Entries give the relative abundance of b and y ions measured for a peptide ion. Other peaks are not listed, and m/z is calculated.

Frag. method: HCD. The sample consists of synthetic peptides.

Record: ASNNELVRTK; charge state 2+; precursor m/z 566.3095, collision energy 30
<peaks>
x:147.113, ab:290, ion:y1
x:159.076, ab:250, ion:b2
x:248.160, ab:190, ion:y2
x:273.119, ab:60, ion:b3
x:387.162, ab:150, ion:b4
x:404.262, ab:770, ion:y3
x:430.253, ab:150, ion:y7++
x:487.275, ab:950, ion:y8++
x:503.330, ab:680, ion:y4
x:516.205, ab:300, ion:b5
x:530.791, ab:920, ion:y9++
x:616.414, ab:1000, ion:y5
x:629.289, ab:110, ion:b6
x:745.457, ab:590, ion:y6
x:859.500, ab:490, ion:y7
x:884.458, ab:160, ion:b8
x:973.543, ab:270, ion:y8
x:985.506, ab:190, ion:b9
x:1060.575, ab:70, ion:y9
</peaks>

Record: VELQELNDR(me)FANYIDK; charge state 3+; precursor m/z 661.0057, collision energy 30
<peaks>
x:147.113, ab:80, ion:y1
x:229.118, ab:600, ion:b2
x:262.140, ab:230, ion:y2
x:342.202, ab:40, ion:b3
x:375.224, ab:60, ion:y3
x:520.780, ab:30, ion:y8++
x:538.287, ab:40, ion:y4
x:578.293, ab:10, ion:y9++
x:635.315, ab:130, ion:y10++
x:652.330, ab:50, ion:y5
x:691.857, ab:210, ion:y11++
x:756.378, ab:510, ion:y12++
x:803.897, ab:30, ion:b13++
x:820.407, ab:540, ion:y13++
x:870.436, ab:60, ion:y7
x:876.949, ab:1000, ion:y14++
x:941.457, ab:350, ion:b8
x:1040.552, ab:20, ion:y8
x:1511.749, ab:10, ion:y12
</peaks>

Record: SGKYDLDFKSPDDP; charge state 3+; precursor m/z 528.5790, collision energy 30
<peaks>
x:116.071, ab:138, ion:y1
x:145.061, ab:138, ion:b2
x:273.156, ab:379, ion:b3
x:276.127, ab:103, ion:b5++
x:390.182, ab:207, ion:b7++
x:436.219, ab:483, ion:b4
x:530.209, ab:345, ion:y5
x:551.246, ab:931, ion:b5
x:658.304, ab:207, ion:y6
x:664.330, ab:552, ion:b6
x:677.320, ab:69, ion:b12++
x:779.357, ab:1000, ion:b7
x:805.373, ab:207, ion:y7
x:920.400, ab:103, ion:y8
x:926.425, ab:448, ion:b8
x:1054.520, ab:345, ion:b9
</peaks>

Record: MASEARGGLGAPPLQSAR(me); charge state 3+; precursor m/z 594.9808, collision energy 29
<peaks>
x:189.135, ab:40, ion:y1
x:203.085, ab:60, ion:b2
x:343.203, ab:110, ion:y6++
x:391.730, ab:1000, ion:y7++
x:465.727, ab:30, ion:b10++
x:475.262, ab:50, ion:y4
x:501.245, ab:30, ion:b11++
x:549.772, ab:20, ion:b12++
x:588.346, ab:60, ion:y5
x:682.891, ab:70, ion:y14++
x:685.399, ab:370, ion:y6
x:747.413, ab:50, ion:y15++
x:782.452, ab:300, ion:y7
x:790.929, ab:360, ion:y16++
x:826.447, ab:190, ion:y17++
x:873.425, ab:20, ion:b9
x:910.510, ab:30, ion:y9
x:930.446, ab:70, ion:b10
x:1001.483, ab:460, ion:b11
</peaks>

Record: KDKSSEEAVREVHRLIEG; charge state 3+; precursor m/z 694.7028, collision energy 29
<peaks>
x:244.129, ab:200, ion:b2
x:372.224, ab:67, ion:b3
x:639.867, ab:133, ion:y11++
x:704.389, ab:100, ion:y12++
x:768.910, ab:67, ion:y13++
x:812.426, ab:300, ion:y14++
x:855.942, ab:867, ion:y15++
x:919.990, ab:733, ion:y16++
x:977.503, ab:1000, ion:y17++
</peaks>

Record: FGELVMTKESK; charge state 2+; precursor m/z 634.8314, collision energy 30
<peaks>
x:147.113, ab:130, ion:y1
x:205.097, ab:410, ion:b2
x:234.145, ab:270, ion:y2
x:334.140, ab:850, ion:b3
x:363.187, ab:100, ion:y3
x:411.723, ab:30, ion:y7++
x:447.224, ab:370, ion:b4
x:468.265, ab:110, ion:y8++
x:491.282, ab:120, ion:y4
x:532.786, ab:140, ion:y9++
x:546.292, ab:100, ion:b5
x:561.297, ab:290, ion:y10++
x:592.330, ab:300, ion:y5
x:677.333, ab:20, ion:b6
x:723.371, ab:1000, ion:y6
x:778.380, ab:20, ion:b7
x:822.439, ab:890, ion:y7
x:935.523, ab:400, ion:y8
x:1035.518, ab:120, ion:b9
x:1064.566, ab:90, ion:y9
x:1121.587, ab:160, ion:y10
</peaks>

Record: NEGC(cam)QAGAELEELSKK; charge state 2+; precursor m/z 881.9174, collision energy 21
<peaks>
x:147.113, ab:28, ion:y1
x:244.093, ab:139, ion:b2
x:275.208, ab:56, ion:y2
x:362.240, ab:194, ion:y3
x:461.145, ab:139, ion:b4
x:475.324, ab:56, ion:y4
x:589.203, ab:139, ion:b5
x:604.366, ab:167, ion:y5
x:660.241, ab:222, ion:b6
x:731.864, ab:194, ion:y13++
x:733.409, ab:83, ion:y6
x:760.375, ab:1000, ion:y14++
x:824.896, ab:222, ion:y15++
x:846.493, ab:139, ion:y7
x:917.342, ab:56, ion:b9
x:975.536, ab:139, ion:y8
x:1030.426, ab:56, ion:b10
x:1103.594, ab:639, ion:y10
x:1174.631, ab:361, ion:y11
x:1302.690, ab:139, ion:y12
</peaks>

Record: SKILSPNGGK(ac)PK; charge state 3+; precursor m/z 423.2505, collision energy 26
<peaks>
x:147.113, ab:540, ion:y1
x:216.134, ab:220, ion:b2
x:244.166, ab:740, ion:y2
x:264.661, ab:50, ion:y5++
x:265.171, ab:50, ion:b5++
x:313.697, ab:40, ion:b6++
x:329.218, ab:150, ion:b3
x:370.208, ab:780, ion:y7++
x:413.725, ab:480, ion:y8++
x:442.302, ab:330, ion:b4
x:471.293, ab:230, ion:y4
x:528.314, ab:1000, ion:y5
x:529.334, ab:660, ion:b5
x:642.357, ab:600, ion:y6
x:739.410, ab:120, ion:y7
</peaks>